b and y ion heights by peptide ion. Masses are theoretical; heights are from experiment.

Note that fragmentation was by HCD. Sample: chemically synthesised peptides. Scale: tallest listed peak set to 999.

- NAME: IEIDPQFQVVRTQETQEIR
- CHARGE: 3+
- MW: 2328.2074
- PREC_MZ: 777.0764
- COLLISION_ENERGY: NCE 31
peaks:
175.119(30) y1
243.134(400) b2
288.203(60) y2
356.218(20) b3
471.245(40) b4
580.805(20) y9 2+
630.339(30) y10 2+
646.352(20) y5
679.873(30) y11 2+
743.902(60) y12 2+
777.917(20) b13 2+
817.436(120) y13 2+
881.466(40) y14 2+
929.992(999) y15 2+
987.506(190) y16 2+
1044.048(250) y17 2+
1108.569(90) y18 2+

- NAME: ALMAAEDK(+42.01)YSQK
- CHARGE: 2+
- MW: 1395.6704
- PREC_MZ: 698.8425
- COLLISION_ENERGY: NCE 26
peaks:
147.113(70) y1
185.128(519) b2
275.171(50) y2
316.169(420) b3
362.203(240) y3
387.206(210) b4
458.243(90) b5
470.225(10) y7 2+
505.743(80) y8 2+
525.267(180) y4
541.262(70) y9 2+
587.286(40) b6
606.782(420) y10 2+
663.324(30) y11 2+
695.372(160) y5
702.313(20) b7
810.399(380) y6
872.418(40) b8
939.442(669) y7
1010.479(999) y8
1035.482(30) b9
1081.516(929) y9
1212.557(470) y10

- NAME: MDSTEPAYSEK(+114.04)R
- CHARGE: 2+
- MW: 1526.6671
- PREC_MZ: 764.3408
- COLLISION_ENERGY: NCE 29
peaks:
175.119(20) y1
247.075(70) b2
334.107(30) b3
417.257(30) y2
482.746(140) y7 2+
546.299(20) y3
564.197(30) b5
633.331(90) y4
641.307(20) y10 2+
796.395(90) y5
867.432(60) y6
964.485(999) y7
1093.527(90) y8
1194.575(40) y9
1281.607(30) y10
1396.634(10) y11

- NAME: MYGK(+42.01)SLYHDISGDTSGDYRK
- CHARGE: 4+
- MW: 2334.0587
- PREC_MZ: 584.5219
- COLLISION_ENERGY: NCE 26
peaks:
147.113(20) y1
233.642(10) y3 2+
295.111(110) b2
319.666(20) y5 2+
363.182(60) y6 2+
413.706(90) y7 2+
466.277(80) y3
484.223(30) y13 3+
543.247(50) y10 2+
569.255(20) b9 2+
576.273(20) y15 3+
599.789(50) y11 2+
605.283(110) y16 3+
638.326(110) y5
657.302(60) y12 2+
661.985(80) y17 3+
680.992(999) y18 3+
725.358(100) y6
725.831(110) y13 2+
735.347(719) y19 3+
755.338(20) b13 2+
807.363(80) y14 2+
826.405(50) y7
863.905(20) y15 2+
907.421(220) y16 2+
992.474(20) y17 2+
998.454(20) y9
1020.985(30) y18 2+
1085.486(40) y10

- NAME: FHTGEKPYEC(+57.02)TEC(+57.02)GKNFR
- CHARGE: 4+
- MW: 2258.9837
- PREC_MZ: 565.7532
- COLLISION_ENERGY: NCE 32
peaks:
175.119(110) y1
285.135(999) b2
311.177(40) y5 2+
322.187(50) y2
386.182(100) b3
391.192(180) y6 2+
399.201(30) b7 2+
436.230(210) y3
443.204(20) b4
455.714(30) y7 2+
480.732(10) b8 2+
506.237(80) y8 2+
520.891(240) y12 3+
545.254(50) b9 2+
563.589(70) y13 3+
564.325(30) y4
572.246(70) b5
586.253(200) y9 2+
621.347(220) y5
625.610(120) y15 3+
650.774(220) y10 2+
659.293(619) y16 3+
675.793(10) b11 2+
700.341(60) b6
704.979(30) y17 3+
732.306(200) y11 2+
740.314(10) b12 2+
780.832(599) y12 2+
844.880(50) y13 2+
909.401(20) y14 2+
910.420(90) y7
937.912(20) y15 2+
1011.468(60) y8
1171.498(30) y9
1300.541(10) y10
1463.604(10) y11

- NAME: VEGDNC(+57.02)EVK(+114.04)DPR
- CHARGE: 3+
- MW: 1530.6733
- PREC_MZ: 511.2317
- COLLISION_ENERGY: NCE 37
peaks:
175.119(100) y1
229.118(50) b2
272.172(999) y2
387.199(20) y3
629.337(50) y4
675.240(10) b6
728.405(60) y5
857.448(50) y6
1017.478(20) y7

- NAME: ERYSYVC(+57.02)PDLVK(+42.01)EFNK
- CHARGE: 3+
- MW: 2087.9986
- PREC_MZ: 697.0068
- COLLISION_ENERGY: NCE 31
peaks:
147.113(60) y1
261.156(120) y2
286.151(30) b2
350.158(20) b5 2+
354.190(20) y5 2+
399.693(50) b6 2+
408.224(140) y3
479.708(30) b7 2+
536.246(30) b4
537.267(210) y4
566.306(220) y9 2+
642.290(20) b10 2+
646.321(70) y10 2+
699.310(589) b5
707.372(609) y5
798.378(999) b6
806.441(390) y6
919.525(230) y7
958.409(480) b7
1034.552(140) y8
1131.604(669) y9
1170.488(280) b9
1283.573(100) b10
1291.635(30) y10
1382.641(30) b11

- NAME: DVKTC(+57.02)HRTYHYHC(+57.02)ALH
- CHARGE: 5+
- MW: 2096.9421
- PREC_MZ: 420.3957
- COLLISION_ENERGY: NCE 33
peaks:
156.077(999) y1
215.103(20) b2
250.618(30) y4 2+
269.161(100) y2
319.147(140) y5 2+
340.198(60) y3
400.679(130) y6 2+
401.178(50) y9 3+
453.212(40) y10 3+
469.208(40) y7 2+
498.898(70) y11 3+
499.745(10) b8 2+
500.229(140) y4
552.242(70) y12 3+
581.277(20) b9 2+
585.925(160) y13 3+
586.924(40) b13 3+
601.264(20) y9 2+
628.623(30) y14 3+
637.287(100) y5
649.807(30) b10 2+
679.315(30) y10 2+
731.338(10) b11 2+
747.844(20) y11 2+
800.351(20) y6

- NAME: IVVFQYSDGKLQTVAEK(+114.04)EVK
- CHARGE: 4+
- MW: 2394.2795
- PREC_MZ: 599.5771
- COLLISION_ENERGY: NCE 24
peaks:
147.113(100) y1
213.160(879) b2
246.181(80) y2
312.228(150) b3
409.224(190) y6 2+
459.297(70) b4
587.355(130) b5
603.651(50) y15 3+
617.362(70) y4
646.337(310) y16 3+
689.872(40) b12 2+
695.360(500) y17 3+
722.412(250) y12 2+
728.383(999) y18 3+
740.396(140) b13 2+
746.404(180) y5
750.419(80) b6
761.406(260) y19 3+
779.925(350) y13 2+
817.441(779) y6
823.441(849) y14 2+
904.973(989) y15 2+
916.510(100) y7
952.477(50) b8
969.002(440) y16 2+
1017.557(140) y8
1042.537(170) y17 2+

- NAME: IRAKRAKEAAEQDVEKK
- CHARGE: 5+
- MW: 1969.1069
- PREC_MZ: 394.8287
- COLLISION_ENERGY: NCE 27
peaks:
138.108(50) y2 2+
147.113(90) y1
252.163(360) y4 2+
270.192(10) b2
275.208(160) y2
275.524(50) b7 3+
309.676(30) y5 2+
316.166(20) y8 3+
318.538(150) b8 3+
339.845(20) y9 3+
342.217(220) b9 3+
348.735(10) b6 2+
365.896(220) b10 3+
373.706(40) y6 2+
404.250(390) y3
408.911(360) b11 3+
412.783(170) b7 2+
438.227(90) y7 2+
451.597(290) b12 3+
473.746(170) y8 2+
477.304(130) b8 2+
489.939(999) b13 3+
503.319(110) y4
509.264(50) y9 2+
512.822(120) b9 2+
522.962(10) b14 3+
548.341(150) b10 2+
565.976(30) b15 3+
612.862(220) b11 2+
618.346(100) y5
676.891(40) b12 2+
734.405(70) b13 2+
746.404(20) y6

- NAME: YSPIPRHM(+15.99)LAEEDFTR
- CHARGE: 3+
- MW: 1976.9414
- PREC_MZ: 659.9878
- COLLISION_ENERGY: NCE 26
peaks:
251.103(170) b2
423.235(40) y3
461.239(20) b4
538.262(10) y4
556.289(10) b9 2+
591.808(20) b10 2+
667.305(20) y5
759.362(999) y12 2+
796.347(60) y6
815.904(50) y13 2+
864.430(999) y14 2+
867.384(50) y7
907.946(130) y15 2+
980.468(20) y8